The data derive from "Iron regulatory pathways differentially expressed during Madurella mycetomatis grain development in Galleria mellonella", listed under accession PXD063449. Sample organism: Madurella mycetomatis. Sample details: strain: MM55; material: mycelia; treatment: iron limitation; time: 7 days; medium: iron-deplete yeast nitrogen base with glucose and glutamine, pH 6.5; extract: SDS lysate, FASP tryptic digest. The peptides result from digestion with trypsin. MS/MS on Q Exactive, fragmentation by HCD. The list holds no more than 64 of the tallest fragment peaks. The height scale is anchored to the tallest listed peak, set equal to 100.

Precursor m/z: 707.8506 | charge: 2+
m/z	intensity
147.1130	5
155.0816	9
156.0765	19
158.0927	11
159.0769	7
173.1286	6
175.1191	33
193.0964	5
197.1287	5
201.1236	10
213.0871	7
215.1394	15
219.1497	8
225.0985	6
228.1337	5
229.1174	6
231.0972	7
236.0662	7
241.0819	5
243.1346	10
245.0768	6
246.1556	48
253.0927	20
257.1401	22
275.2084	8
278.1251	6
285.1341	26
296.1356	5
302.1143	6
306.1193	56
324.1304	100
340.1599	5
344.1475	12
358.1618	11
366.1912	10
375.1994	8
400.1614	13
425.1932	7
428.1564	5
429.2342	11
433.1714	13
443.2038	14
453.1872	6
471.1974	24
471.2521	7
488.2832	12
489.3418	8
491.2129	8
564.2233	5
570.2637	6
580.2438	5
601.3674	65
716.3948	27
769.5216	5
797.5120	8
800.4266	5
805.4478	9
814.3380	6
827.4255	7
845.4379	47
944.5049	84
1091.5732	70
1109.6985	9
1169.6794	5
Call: ADHFVEDILEAR
Conf.: very strong
PTMs: none
Elemental formula: C62H95N17O21
Monoisotopic mass: 1413.6888 Da
Mass error: -1.6 ppm
Share of listed intensity explained: 79%
Backbone bonds with an ion: 9 of 11
Species: Madurella mycetomatis
Measured neutral mass: 1413.687 Da
Labelled peaks: y1-NH3 158.0927, a2 159.0769, y1 175.1191, int. VE-CO 201.1236, int. LE-CO 215.1394, int. DH-CO 225.0985, int. VE 229.1174, int. LE 243.1346, int. ED 245.0768, y2 246.1556, int. DH 253.0927, int. HF-CO 257.1401, int. HF 285.1341, a3 296.1356, b3-H2O 306.1193, b3 324.1304, int. VED 344.1475, int. EDI 358.1618, y3 375.1994, int. DHF 400.1614, a4 443.2038, b4-H2O 453.1872, b4 471.1974, y4-NH3 471.2521, y4 488.2832, int. FVED 491.2129, b5 570.2637, y5 601.3674, y6 716.3948, b7 814.3380, y7-H2O 827.4255, y7 845.4379, y8 944.5049, y9 1091.5732